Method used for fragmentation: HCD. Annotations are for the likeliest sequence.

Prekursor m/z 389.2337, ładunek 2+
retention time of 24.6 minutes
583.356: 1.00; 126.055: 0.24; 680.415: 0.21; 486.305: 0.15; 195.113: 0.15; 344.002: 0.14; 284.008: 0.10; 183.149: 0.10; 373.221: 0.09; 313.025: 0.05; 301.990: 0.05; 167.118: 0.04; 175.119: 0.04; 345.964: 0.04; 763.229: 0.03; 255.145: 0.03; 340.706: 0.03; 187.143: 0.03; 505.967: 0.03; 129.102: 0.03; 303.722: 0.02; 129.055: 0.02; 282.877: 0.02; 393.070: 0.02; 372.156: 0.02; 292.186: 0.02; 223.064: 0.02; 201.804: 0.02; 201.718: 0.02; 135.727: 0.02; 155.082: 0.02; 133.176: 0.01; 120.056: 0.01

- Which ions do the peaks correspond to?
  175.12 (y1) | 373.22 (y3) | 486.31 (y4) | 583.36 (y5) | 292.19 (y5^2+) | 680.42 (y6) | 340.71 (y6^2+) | 195.11 (b2) | 255.15 (y2-NH3) | 167.12 (a2)

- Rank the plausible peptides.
  PPPLTPR
Assignment confidence: 0.99

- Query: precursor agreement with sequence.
  Expected m/z 389.2345; deviation -2.1 ppm.

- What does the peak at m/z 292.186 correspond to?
  The ion y5^2+ gives the peak at m/z 292.186; it corresponds to the last 5 residues (PLTPR), charge 2+.